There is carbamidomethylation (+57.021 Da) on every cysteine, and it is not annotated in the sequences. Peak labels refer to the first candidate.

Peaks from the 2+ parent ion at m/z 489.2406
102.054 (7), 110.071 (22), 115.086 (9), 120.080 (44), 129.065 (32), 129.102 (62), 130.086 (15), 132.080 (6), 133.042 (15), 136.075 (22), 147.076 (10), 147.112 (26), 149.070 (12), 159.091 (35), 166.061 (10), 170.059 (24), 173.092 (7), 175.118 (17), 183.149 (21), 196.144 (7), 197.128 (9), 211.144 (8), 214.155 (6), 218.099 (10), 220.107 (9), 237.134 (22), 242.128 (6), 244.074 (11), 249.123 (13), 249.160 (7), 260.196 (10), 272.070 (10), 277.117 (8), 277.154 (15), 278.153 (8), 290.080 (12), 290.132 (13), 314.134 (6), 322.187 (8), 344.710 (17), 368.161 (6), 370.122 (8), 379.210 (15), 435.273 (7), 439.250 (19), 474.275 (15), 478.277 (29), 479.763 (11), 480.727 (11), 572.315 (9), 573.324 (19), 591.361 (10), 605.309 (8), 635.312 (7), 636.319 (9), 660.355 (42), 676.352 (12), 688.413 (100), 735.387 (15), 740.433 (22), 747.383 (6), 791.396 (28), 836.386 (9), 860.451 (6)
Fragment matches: 147.112 [y1+], 260.196 [y2+], 573.324 [y5+], 660.355 [y6+], 791.396 [y7+], 129.102 [y1-H2O+], 130.086 [y1-NH3+], 290.132 [a2+], 480.727 [precursor-NH3++], 102.054 [immonium E], 159.091 [immonium W]
Putative peptide: WMSPESLK
Estimated confidence: 0.99
Precursor mass error: -2.2 ppm
Share of listed intensity explained: 26%
Cleavages seen: 5 of 7
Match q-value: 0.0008
Protein: Insulin-like growth factor 1 receptor (IGF1R, P08069)
Residues whose order the peaks leave open: P4-S6

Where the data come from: The sample derives from Homo sapiens. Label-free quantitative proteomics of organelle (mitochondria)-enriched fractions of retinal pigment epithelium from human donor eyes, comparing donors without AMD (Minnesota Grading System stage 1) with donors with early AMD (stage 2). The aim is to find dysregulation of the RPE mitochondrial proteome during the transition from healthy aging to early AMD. Conditions of this sample: material: retinal pigment epithelium, organelle-enriched fraction; clinical group: early AMD (Minnesota Grading System stage 2). The digestion used trypsin. Data acquired on Orbitrap Fusion Lumos.